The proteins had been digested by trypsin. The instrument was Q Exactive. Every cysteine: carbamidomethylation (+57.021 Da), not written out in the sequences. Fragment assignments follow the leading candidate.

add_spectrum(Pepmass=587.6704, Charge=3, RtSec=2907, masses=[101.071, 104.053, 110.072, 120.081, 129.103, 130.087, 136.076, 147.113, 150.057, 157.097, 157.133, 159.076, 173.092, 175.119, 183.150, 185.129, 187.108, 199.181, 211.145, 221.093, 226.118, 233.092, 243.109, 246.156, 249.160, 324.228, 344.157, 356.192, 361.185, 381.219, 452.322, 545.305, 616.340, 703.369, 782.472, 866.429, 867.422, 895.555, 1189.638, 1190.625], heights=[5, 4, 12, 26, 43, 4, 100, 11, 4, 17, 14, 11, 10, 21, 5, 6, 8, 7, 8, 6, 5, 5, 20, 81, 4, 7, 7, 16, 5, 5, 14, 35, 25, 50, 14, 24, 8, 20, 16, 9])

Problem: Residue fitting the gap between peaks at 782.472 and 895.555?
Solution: Delta = 113.083; match: leucine or isoleucine (L/I) (residue mass 113.084).

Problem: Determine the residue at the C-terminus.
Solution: Arginine, written R.

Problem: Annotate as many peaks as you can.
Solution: 175.119 (y1), 246.156 (y2), 361.185 (y3), 545.305 (y5), 616.340 (y6), 703.369 (y7), 866.429 (y8), 1189.638 (y11), 157.097 (b2), 782.472 (b8), 895.555 (b9), 344.157 (y3-NH3), 226.118 (b3-H2O), 129.103 (a2), 157.133 (int. AI-CO), 159.076 (int. SA), 183.150 (int. PL-CO), 185.129 (int. AI), 211.145 (int. PL), 324.228 (int. PLI), 452.322 (int. IKPL), 136.076 (imm Y)

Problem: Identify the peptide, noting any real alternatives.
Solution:
- VGSSIKPLIYSAAIDAR - 99%

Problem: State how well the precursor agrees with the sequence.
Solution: By calculation the m/z is 587.6684, which means an error of +3.5 ppm.

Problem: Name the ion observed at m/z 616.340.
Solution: The ion at m/z 616.340 is y6, corresponding to the last 6 residues (AAIDAR), charge 1+.

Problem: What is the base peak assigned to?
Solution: The signal at m/z 136.076 corresponds to imm Y, namely the immonium ion of tyrosine.

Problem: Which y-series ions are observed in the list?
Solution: y1, y2, y3, y5, y6, y7, y8 and y11.